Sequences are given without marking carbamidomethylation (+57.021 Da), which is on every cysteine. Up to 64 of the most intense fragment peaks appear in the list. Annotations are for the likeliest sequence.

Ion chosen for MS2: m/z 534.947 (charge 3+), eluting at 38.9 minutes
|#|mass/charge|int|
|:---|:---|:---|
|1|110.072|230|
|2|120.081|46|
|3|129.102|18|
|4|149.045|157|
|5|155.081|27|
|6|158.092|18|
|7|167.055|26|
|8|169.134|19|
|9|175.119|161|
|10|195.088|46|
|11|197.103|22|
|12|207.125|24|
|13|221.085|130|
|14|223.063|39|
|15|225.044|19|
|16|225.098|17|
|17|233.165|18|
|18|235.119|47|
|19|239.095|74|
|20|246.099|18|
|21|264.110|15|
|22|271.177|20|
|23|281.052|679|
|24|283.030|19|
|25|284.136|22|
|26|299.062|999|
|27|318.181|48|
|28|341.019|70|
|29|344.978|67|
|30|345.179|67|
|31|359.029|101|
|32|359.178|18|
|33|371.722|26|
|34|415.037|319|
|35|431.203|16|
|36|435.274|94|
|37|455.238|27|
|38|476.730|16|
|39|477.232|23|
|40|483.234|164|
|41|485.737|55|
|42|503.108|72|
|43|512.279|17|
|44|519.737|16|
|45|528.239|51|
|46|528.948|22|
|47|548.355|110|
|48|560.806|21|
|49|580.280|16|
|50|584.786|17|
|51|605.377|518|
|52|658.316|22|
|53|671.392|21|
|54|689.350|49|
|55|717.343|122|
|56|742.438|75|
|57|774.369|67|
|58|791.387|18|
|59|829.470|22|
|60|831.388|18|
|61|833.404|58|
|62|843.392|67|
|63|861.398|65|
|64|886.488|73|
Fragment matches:
175.12	y1
435.27	y3
548.36	y4
605.38	y5
742.44	y6
371.72	y6²⁺
829.47	y7
886.49	y8
512.28	y9²⁺
560.81	y10²⁺
483.23	b5
580.28	b6
717.34	b7
359.18	b7²⁺
774.37	b8
861.40	b9
431.20	b9²⁺
528.24	b11²⁺
584.79	b12²⁺
658.32	b13²⁺
158.09	y1-NH3
271.18	y2-NH3
843.39	b9-H2O
155.08	a2
455.24	a5
689.35	a7
833.40	a9
528.95	parent-H2O³⁺
318.18	int GLF
110.07	imm(H)
120.08	imm(F)
Sequences that fit:
  [Gln->pyro-Glu]-QASGRPHGSHGLFLR - very strong
Mods: cyclisation to pyroglutamate on the N-terminus; Formula: C70H107N25O19; Theoretical neutral mass: 1601.8175 Da; Backbone bonds with an ion: 10 of 14; Species: Homo sapiens; Measured neutral mass: 1601.819 Da; Stretches of unproven order: Q1-R5

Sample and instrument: Species sampled: Homo sapiens. The protease used was trypsin. MS/MS fragmentation: HCD.